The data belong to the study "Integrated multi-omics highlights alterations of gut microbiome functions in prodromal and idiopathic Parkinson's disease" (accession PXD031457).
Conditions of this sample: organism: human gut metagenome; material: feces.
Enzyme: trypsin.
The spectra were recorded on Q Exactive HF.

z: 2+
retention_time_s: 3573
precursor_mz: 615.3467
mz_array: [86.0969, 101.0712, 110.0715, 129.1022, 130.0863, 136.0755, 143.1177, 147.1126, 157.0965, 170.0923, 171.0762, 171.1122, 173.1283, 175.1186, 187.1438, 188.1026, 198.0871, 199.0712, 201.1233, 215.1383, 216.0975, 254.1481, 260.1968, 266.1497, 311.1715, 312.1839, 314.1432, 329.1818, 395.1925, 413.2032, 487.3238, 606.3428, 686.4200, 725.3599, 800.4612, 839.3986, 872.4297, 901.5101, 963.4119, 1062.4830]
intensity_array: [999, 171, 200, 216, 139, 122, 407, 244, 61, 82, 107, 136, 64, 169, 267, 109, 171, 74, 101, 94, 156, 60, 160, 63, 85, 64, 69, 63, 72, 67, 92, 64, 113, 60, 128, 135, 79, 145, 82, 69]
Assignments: y1 +K 147.1126; y2 +L 260.1968; y4 +NI 487.3238; y6 +AQ 686.4200; y7 +N 800.4612; y8 +T 901.5101; b2 +QS 216.0975; b3 +L 329.1818; y1-18 129.1022; y1-17 130.0863; b2-18 198.0871; b2-17 199.0712; b3-18 311.1715; b4-17 413.2032; b7-18 725.3599; b8-18 839.3986; a1 101.0712; a2 188.1026; parent-18^2 606.3428; SL-28 internal 173.1283; LT-28 internal 187.1438; SL internal 201.1233; LT internal 215.1383; NAQ internal 314.1432; imm L/I 86.0969
Suggested sequence: QSLTNAQNILK
Certainty: confident
Competing matches: nothing close
Modified residues: none; Formula: C52H92N16O18; Calculated monoisotopic mass: 1228.6776 Da; Matched intensity: 69%; Cleavages seen: 7 of 10; Observed mass: 1228.679 Da